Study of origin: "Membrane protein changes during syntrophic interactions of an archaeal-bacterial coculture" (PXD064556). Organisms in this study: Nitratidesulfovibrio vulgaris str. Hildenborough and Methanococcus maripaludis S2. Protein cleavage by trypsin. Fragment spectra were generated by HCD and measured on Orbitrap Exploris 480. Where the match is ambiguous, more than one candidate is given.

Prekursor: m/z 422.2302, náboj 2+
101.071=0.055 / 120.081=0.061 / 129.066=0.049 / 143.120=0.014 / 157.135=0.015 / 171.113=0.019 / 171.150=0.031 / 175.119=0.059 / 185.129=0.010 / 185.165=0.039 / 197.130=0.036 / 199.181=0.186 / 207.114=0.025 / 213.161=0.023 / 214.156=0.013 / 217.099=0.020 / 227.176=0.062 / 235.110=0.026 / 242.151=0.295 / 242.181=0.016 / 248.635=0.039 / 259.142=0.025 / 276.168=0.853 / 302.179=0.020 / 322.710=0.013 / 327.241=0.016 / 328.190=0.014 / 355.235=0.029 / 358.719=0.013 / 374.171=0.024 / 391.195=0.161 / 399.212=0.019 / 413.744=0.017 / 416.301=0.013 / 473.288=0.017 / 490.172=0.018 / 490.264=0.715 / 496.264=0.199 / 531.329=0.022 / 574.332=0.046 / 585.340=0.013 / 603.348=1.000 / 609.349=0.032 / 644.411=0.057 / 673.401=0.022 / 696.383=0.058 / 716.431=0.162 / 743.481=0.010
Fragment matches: y1+ +R = 175.119, y3+ +HS = 399.212, y4+ +P = 496.264, y4++ = 248.635, y5+ +L = 609.349, y6+ +S = 696.383, b2+ +FS = 235.110, b2-H2O+ = 217.099, a2+ = 207.114, immonium F = 120.081
Rank 1: FSLPHSR (prob. 0.90)
Elemental formula: C38H58N12O10
Calculated mass: 842.4399 Da
Explained intensity: 12%
From protein: ATP-dependent Clp protease proteolytic subunit (clpP, Q72CE8)
Protein positions: 112-118
Taxon: Nitratidesulfovibrio vulgaris
Precursor neutral mass: 842.446 Da
Residues the ladder does not order: H5-S6
Probable co-eluting peptide: GAIIVDTR, charge 2, m/z 422.75; its peaks: b2+ = 129.066, b3+ = 242.151, y2+ = 276.168, b4+ = 355.235, y3+ = 391.195, y4+ = 490.264, y5+ = 603.348, y6+ = 716.431